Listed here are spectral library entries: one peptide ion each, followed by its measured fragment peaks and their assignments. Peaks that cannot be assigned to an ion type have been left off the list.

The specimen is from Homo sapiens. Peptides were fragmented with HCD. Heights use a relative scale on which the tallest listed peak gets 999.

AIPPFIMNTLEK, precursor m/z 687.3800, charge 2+
187.144;999 (internal TL-CO)
120.081;843 (imm. F)
147.113;687 (y1)
595.317;683 (y10²⁺)
157.133;530 (a2)
1092.571;506 (y9)
735.373;483 (y6)
995.521;445 (y8)
245.128;438 (internal PF)
215.139;419 (internal TL)
130.086;405 (y1-NH3)
129.102;385 (y1-H2O)
848.465;346 (y7)
217.134;311 (internal PF-CO)
276.155;292 (y2)
185.128;280 (b2)
258.144;258 (y2-H2O)
546.788;228 (y9²⁺)
455.264;213 (internal IPPF)
1189.635;170 (y10)
233.164;103 (internal FI-CO)
102.055;94 (imm. E)
243.134;87 (internal LE)
358.211;87 (internal PFI)
604.328;81 (y5)
167.118;75 (b2-H2O)
261.160;73 (internal FI)
Confidence in the match: confident

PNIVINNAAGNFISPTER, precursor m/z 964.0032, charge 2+
212.102;999 (b2)
325.186;646 (b3)
1390.667;248 (y13)
424.254;240 (b4)
175.118;198 (y1)
1503.750;186 (y14)
1091.544;178 (y10)
589.293;175 (y5)
1020.510;153 (y9)
396.259;139 (a4)
502.261;128 (y4)
1276.626;119 (y12)
200.139;116 (internal NI-CO)
1603.815;105 (y15 13C)
485.234;97 (y4-NH3)
228.134;97 (internal NI)
1162.584;87 (y11)
297.191;81 (a3)
213.159;76 (internal IV)
184.107;75 (a2)
1602.819;69 (y15)
849.444;54 (y7)
1373.647;53 (y13-NH3)
327.202;49 (internal NIV)
120.081;40 (imm. F)
537.339;40 (b5)
702.374;37 (y6)
1486.733;37 (y14-NH3)
572.265;35 (y5-NH3)
Confidence in the match: confident

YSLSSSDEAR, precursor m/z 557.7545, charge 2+
751.320;999 (y7)
136.076;786 (imm. Y)
864.404;523 (y8)
664.289;491 (y6)
223.108;447 (a2)
251.102;326 (b2)
951.433;320 (y9)
577.256;175 (y5)
173.128;169 (internal SL-CO)
233.092;159 (b2-H2O)
246.156;145 (y2)
201.123;136 (internal SL)
375.198;130 (y3)
346.174;94 (b3-H2O)
175.119;73 (y1)
490.227;60 (y4)
733.309;55 (y7-H2O)
933.423;50 (y9-H2O)
288.155;24 (internal SLS)
846.397;23 (y8-H2O)
270.146;21 (internal SLS-H2O)
175.071;20 (internal SS)
433.205;19 (b4-H2O)
646.284;18 (y6-H2O)
245.077;18 (internal DE)
734.301;17 (y7-NH3)
332.111;15 (internal SDE)
323.644;15 (y6-H2O²⁺)
203.066;13 (internal SD)
364.185;13 (b3)
423.701;13 (y8-H2O²⁺)
Confidence in the match: confident